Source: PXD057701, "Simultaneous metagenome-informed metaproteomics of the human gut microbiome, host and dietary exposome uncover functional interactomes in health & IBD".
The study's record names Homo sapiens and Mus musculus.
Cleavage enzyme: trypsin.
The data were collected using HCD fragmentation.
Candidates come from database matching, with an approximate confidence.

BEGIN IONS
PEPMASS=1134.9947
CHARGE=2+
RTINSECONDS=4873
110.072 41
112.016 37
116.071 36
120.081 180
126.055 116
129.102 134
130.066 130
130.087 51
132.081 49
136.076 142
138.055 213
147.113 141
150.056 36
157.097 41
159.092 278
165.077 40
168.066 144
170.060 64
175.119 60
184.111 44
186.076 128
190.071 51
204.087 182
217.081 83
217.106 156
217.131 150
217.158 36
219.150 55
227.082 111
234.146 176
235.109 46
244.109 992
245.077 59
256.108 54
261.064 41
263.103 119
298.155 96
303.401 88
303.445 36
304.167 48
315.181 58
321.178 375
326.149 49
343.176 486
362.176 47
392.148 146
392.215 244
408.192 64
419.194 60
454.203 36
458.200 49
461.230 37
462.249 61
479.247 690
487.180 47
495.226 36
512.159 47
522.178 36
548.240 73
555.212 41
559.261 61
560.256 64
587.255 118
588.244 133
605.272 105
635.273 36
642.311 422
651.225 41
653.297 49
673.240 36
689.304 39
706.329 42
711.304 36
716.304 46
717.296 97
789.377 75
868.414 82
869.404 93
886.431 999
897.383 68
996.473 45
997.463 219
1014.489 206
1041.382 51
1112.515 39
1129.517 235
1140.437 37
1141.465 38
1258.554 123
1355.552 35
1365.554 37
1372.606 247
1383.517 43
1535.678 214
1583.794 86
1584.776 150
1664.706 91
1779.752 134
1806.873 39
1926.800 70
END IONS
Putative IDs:
#1 WGVFDEYNEDQPFYSASSK, near certain, 99%
PTMs: none; Chemical formula: C104H137N23O35; Explained intensity: 69%; Bonds covered: 17 of 18; Precursor neutral mass: 2267.975 Da; Stretches of unproven order: W1-G2
Matched peaks:
ion	m/z
immonium F	120.081
y1-H2O	129.102
y1-NH3	130.087
immonium Y	136.076
y1	147.113
int GV	157.097
immonium W	159.092
int DE-CO	217.081
y2	234.146
int FD-CO	235.109
b2	244.109
int DE	245.077
int FD	263.103
int GVF	304.167
a3	315.181
y3	321.178
b3	343.176
int FDE	392.148
y4	392.215
int PFY	408.192
int GVFD	419.194
y5-H2O	461.230
y5	479.247
int NEDQ	487.180
int PFYS	495.226
int FDEY	555.212
b5	605.272
y6	642.311
int PFYSAS	653.297
b6-H2O	716.304
y7	789.377
y8-H2O	868.414
y8-NH3	869.404
y8	886.431
b7	897.383
y9-H2O	996.473
y9-NH3	997.463
y9	1014.489
y10	1129.517
y11	1258.554
b11-H2O	1365.554
y12	1372.606
y13	1535.678
y14	1664.706
y15	1779.752
y16	1926.800